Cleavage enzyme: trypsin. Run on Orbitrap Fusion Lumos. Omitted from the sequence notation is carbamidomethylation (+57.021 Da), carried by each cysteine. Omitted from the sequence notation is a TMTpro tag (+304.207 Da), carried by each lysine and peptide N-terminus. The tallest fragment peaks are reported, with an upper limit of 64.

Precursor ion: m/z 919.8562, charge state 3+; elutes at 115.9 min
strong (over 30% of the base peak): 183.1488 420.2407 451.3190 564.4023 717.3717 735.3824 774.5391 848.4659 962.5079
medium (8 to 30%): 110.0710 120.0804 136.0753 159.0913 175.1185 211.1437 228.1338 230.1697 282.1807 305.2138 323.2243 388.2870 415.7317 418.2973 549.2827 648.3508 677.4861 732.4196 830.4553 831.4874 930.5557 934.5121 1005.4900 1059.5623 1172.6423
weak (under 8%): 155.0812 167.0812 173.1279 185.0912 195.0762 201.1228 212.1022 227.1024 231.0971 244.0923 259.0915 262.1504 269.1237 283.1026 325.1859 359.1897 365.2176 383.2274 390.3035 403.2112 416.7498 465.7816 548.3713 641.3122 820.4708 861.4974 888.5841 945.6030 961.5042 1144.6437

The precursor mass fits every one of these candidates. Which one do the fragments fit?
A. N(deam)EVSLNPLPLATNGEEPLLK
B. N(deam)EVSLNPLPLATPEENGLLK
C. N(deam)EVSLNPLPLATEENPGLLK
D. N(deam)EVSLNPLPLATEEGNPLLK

It's D: N(deam)EVSLNPLPLATEEGNPLLK. Compare the matched b and y ions: 12 for A, 11 for B, 12 for C and 14 for D.

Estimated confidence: 0.99
Fragment matches: 451.3190 = y1, 564.4023 = y2, 677.4861 = y3, 774.5391 = y4, 888.5841 = y5, 945.6030 = y6, 420.2407 = b1, 549.2827 = b2, 648.3508 = b3, 735.3824 = b4, 848.4659 = b5, 962.5079 = b6, 1059.5623 = b7, 1172.6423 = b8, 717.3717 = b4-H2O, 830.4553 = b5-H2O, 820.4708 = a5, 934.5121 = a6, 1144.6437 = a8, 173.1279 = SL-CO internal, 183.1488 = PL-CO internal, 201.1228 = SL internal, 211.1437 = PL internal, 212.1022 = NP internal, 228.1338 = LN internal, 231.0971 = TE internal, 259.0915 = EE internal, 269.1237 = GNP internal, 282.1807 = PLA internal, 325.1859 = LNP internal, 383.2274 = PLAT internal, 641.3122 = PLATEE internal, 305.2138 = tag ion